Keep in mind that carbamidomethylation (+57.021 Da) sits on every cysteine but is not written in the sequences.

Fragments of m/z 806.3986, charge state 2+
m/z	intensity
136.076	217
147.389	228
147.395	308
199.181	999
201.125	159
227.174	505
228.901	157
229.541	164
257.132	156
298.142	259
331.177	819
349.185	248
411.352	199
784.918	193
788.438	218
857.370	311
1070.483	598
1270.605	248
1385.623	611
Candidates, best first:
1. LLDSINVEESYW[Oxidation]K (40%)
Assignments:
ion	m/z
y2	349.185
y6	857.370
y8	1070.483
y10	1270.605
y11	1385.623
b2	227.174
y2-H2O	331.177
a2	199.181
internal-SI	201.125
imm(Y)	136.076

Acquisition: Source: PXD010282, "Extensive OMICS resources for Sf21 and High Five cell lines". Species in the dataset: Spodoptera frugiperda and Trichoplusia ni. Digestion of the proteins employed trypsin. Note that fragments of known charge are reported as if singly charged.